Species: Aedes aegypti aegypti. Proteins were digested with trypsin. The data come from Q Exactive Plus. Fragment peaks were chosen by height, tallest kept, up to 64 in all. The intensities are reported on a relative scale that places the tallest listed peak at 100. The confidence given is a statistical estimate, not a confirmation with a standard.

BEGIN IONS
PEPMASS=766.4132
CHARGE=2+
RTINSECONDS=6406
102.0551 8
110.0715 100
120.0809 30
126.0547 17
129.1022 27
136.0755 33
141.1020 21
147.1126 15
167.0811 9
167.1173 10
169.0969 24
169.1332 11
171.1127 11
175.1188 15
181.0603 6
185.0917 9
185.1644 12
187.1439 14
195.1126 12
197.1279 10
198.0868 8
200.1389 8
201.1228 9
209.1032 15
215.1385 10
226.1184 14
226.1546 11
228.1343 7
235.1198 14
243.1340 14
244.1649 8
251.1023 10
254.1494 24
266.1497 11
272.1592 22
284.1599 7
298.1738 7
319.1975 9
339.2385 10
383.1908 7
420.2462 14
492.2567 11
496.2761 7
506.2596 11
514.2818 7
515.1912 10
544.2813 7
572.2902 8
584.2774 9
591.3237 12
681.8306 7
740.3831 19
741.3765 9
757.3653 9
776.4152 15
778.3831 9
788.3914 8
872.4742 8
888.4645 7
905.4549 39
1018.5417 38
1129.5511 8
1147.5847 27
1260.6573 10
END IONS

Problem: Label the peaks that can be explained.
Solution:
E immonium: 102.0551
y1-H2O: 129.1022
y1: 147.1126
b2: 171.1127
y2-H2O: 200.1389
y2-NH3: 201.1228
a3: 244.1649
b3-H2O: 254.1494
b3: 272.1592
y3: 319.1975
y4: 420.2462
b5-H2O: 496.2761
b5: 514.2818
y7: 776.4152
y8: 905.4549
y9: 1018.5417
y10: 1147.5847
y11: 1260.6573

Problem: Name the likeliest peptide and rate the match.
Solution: LGTLEIEDQITTAK (prob. 99%)

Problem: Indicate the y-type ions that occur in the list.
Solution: y1, y3, y4, y7, y8, y9, y10 and y11.